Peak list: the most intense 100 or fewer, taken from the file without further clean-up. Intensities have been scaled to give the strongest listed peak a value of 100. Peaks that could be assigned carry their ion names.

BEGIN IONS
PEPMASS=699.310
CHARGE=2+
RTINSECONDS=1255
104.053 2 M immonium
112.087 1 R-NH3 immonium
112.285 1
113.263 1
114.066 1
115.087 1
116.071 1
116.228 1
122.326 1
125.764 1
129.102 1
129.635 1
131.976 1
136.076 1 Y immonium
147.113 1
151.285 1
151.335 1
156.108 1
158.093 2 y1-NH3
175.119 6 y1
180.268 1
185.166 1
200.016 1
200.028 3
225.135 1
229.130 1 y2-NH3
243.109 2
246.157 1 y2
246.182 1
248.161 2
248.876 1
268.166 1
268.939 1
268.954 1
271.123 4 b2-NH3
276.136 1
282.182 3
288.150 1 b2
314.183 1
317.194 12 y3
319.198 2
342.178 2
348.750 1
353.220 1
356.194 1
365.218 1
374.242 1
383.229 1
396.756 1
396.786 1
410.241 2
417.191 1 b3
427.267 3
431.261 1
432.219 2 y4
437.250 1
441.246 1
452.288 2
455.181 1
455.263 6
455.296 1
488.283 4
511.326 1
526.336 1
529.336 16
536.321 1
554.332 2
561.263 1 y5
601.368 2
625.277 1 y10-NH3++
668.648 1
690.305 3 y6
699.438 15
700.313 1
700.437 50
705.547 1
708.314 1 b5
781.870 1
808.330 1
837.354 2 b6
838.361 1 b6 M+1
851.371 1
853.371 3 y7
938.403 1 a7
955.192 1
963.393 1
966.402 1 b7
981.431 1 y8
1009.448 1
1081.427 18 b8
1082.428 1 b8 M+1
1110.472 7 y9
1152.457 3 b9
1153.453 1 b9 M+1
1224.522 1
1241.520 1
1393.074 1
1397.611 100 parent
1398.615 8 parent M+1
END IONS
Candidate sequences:
1. MREQYEEDAAR | 99%
Mods: none | Molecular formula: C56H88N18O22S | Theoretical neutral mass: 1396.6041 Da | Share of listed intensity explained: 55% | Cleavages seen: 9 of 10 | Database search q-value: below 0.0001 | Residues the ladder does not order: M1-R2

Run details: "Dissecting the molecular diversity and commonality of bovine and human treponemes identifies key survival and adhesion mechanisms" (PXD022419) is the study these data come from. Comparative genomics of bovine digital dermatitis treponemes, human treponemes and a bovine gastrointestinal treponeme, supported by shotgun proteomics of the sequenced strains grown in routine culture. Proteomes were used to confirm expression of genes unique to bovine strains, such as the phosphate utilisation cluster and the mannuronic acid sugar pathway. The sample: organism: Treponema phagedenis; material: cell pellet. Cleavage enzyme: trypsin. Measurements were performed with Q Exactive as the instrument.